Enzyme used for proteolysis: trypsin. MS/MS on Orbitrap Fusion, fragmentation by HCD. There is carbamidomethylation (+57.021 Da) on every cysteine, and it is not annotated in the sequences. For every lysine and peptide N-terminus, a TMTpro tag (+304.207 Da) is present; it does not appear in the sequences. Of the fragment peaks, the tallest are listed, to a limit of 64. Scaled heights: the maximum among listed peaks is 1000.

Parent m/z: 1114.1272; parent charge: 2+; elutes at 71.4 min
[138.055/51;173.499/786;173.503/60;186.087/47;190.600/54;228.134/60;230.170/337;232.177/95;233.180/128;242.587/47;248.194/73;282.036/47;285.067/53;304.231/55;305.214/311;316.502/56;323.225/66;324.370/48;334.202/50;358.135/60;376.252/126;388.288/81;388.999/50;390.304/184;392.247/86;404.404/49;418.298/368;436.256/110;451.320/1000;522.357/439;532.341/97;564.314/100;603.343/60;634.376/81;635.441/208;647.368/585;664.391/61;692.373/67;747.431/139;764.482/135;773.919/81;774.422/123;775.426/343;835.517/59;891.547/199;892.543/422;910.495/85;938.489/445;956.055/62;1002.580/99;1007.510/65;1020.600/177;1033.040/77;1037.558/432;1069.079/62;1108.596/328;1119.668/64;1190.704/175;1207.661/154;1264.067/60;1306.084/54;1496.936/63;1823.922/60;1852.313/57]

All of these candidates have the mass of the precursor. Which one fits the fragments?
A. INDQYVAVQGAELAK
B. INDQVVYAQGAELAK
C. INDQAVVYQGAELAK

Chosen: A (INDQYVAVQGAELAK).

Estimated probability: 99%
Explained peaks: 186.087 is int. QG; 228.134 is int. VQ; 305.214 is intact tag; 358.135 is int. NDQ; 390.304 is a1; 418.298 is b1; 451.320 is y1; 522.357 is y2; 532.341 is b2; 635.441 is y3; 647.368 is b3; 747.431 is a4; 764.482 is y4; 775.426 is b4; 835.517 is y5; 892.543 is y6; 910.495 is a5; 938.489 is b5; 1002.580 is y7-H2O; 1020.600 is y7; 1037.558 is b6; 1108.596 is b7; 1119.668 is y8; 1190.704 is y9; 1207.661 is b8